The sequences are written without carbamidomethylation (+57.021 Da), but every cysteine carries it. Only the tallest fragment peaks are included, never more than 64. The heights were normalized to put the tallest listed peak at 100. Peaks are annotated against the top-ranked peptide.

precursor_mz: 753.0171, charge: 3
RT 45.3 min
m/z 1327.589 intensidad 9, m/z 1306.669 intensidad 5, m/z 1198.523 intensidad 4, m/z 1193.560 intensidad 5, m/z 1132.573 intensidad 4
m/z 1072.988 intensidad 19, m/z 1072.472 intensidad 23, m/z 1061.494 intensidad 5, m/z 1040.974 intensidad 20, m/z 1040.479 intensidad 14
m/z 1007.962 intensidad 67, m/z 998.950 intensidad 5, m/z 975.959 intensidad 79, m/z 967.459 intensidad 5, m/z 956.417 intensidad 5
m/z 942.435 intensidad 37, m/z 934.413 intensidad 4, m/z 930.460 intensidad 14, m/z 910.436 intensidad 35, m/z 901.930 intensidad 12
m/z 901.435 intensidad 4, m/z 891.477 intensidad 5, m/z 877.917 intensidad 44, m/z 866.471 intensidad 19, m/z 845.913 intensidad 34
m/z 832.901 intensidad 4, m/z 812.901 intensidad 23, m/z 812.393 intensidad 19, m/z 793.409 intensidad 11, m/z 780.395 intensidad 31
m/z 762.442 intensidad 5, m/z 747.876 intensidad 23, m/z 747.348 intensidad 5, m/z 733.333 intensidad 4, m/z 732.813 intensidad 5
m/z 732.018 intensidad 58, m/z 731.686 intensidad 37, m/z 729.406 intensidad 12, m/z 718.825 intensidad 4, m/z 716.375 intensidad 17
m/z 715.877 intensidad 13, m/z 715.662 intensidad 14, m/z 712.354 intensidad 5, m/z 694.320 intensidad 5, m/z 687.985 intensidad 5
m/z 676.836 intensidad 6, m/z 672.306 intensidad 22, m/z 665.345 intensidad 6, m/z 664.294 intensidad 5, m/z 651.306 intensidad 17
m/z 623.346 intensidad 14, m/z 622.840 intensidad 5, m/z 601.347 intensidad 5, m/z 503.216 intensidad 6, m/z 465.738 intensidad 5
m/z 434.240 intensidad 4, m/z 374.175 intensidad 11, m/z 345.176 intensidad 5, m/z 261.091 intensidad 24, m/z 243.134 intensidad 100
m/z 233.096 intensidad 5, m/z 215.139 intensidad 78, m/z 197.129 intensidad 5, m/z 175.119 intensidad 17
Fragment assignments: {"175.119": "y1 +R", "665.345": "y5", "793.409": "y6 +Q", "930.460": "y7 +H", "465.738": "y7²⁺", "676.836": "y10²⁺ +RHE", "712.354": "y11²⁺ +A", "747.876": "y12²⁺ +A", "812.393": "y13²⁺ +E", "877.917": "y14²⁺ +M", "942.435": "y15²⁺ +E", "1007.962": "y16²⁺ +M", "672.306": "y16³⁺", "1072.472": "y17²⁺ +E", "243.134": "b2 +LE", "374.175": "b3 +M", "503.216": "b4 +E", "1061.494": "b9", "1198.523": "b10 +H", "1327.589": "b11 +E", "664.294": "b11²⁺", "732.813": "b12²⁺ +H", "601.347": "y5-CH4SO", "729.406": "y6-CH4SO", "866.471": "y7-CH4SO", "1132.573": "y9-CH4SO", "715.877": "y12-CH4SO²⁺", "780.395": "y13-CH4SO²⁺", "845.913": "y14-CH4SO²⁺", "910.436": "y15-CH4SO²⁺", "975.959": "y16-CH4SO²⁺", "998.950": "y16-H2O²⁺", "1040.479": "y17-CH4SO²⁺", "215.139": "a2", "731.686": "p-CH4SO³⁺", "747.348": "p-NH3³⁺", "233.096": "int EM-CO", "261.091": "int EM", "716.375": "y12-CH4SO²⁺ iso1", "732.018": "p-CH4SO³⁺ iso1", "812.901": "y13²⁺ iso1", "1040.974": "y17-CH4SO²⁺ iso1"}
Proposed peptide: LEMEMEAARHEHQVM(ox)LMR (prob. 0.65); or LEMEMEAARHEHQVMLM(ox)R (prob. 0.35)
Localization is not certain.
From protein: Non-POU domain-containing octamer-binding protein (NONO, Q15233)
Location: 296-313
Precursor neutral mass: 2256.029 Da

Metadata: Biological source: Homo sapiens. The sample: strain: U2OS; extract: His10-SUMO-2 conjugate purification (denaturing). The digest was prepared with trypsin. MS/MS fragmentation: HCD.